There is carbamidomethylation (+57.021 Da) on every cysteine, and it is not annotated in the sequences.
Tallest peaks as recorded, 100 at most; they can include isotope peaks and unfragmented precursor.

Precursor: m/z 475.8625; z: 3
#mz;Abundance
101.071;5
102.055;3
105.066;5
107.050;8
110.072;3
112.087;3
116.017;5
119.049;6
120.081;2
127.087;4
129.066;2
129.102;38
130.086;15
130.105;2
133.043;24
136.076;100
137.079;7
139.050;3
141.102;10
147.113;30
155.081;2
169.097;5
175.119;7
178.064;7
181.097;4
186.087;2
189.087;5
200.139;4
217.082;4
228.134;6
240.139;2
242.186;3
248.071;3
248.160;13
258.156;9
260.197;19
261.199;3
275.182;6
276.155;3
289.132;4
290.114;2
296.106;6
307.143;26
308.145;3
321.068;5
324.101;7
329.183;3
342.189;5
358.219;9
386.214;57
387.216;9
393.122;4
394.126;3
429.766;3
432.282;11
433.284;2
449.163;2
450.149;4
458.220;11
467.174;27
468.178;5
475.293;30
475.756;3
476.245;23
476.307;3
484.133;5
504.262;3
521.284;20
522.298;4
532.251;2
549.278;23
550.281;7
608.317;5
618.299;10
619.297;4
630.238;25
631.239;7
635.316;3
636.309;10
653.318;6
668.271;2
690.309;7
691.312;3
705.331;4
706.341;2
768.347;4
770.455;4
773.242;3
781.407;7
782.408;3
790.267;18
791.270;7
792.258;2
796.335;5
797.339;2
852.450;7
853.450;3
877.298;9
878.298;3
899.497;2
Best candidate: RTQYSCYCCK (99%)
Modifications: only the fixed ones
Chemical formula: C57H88N18O19S3
Monoisotopic mass: 1424.5635 Da
Precursor mass error: +1.5 ppm
Precursor neutral mass: 1424.566 Da
Fragment assignments: 101.071 (imm. Q), 112.087 (imm. R-NH3), 129.102 (y1-H2O), 130.086 (y1-NH3), 130.105 (y1-H2O 13C), 133.043 (imm. C(cam)), 136.076 (imm. Y), 137.079 (imm. Y 13C), 147.113 (y1), 248.071 (internal SC), 258.156 (b2), 289.132 (y2-H2O), 290.114 (y2-NH3), 296.106 (internal CY-CO), 307.143 (y2), 308.145 (y2 13C), 321.068 (internal CC), 324.101 (internal CY), 358.219 (a3), 386.214 (b3), 387.216 (b3 13C), 449.163 (y3-H2O), 450.149 (y3-NH3), 467.174 (y3), 468.178 (y3 13C), 484.133 (internal CYC), 521.284 (a4), 532.251 (b4-NH3), 549.278 (b4), 550.281 (b4 13C), 608.317 (a5), 618.299 (b5-H2O), 619.297 (b5-H2O 13C), 630.238 (y4), 631.239 (y4 13C), 636.309 (b5), 768.347 (a6), 773.242 (y5-NH3), 790.267 (y5), 791.270 (y5 13C), 796.335 (b6), 797.339 (b6 13C), 877.298 (y6), 878.298 (y6 13C)

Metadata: Origin (species): Homo sapiens. Conditions of this sample: material: cell line; strain: COV318. Cleaved with trypsin. The spectra were recorded with HCD fragmentation.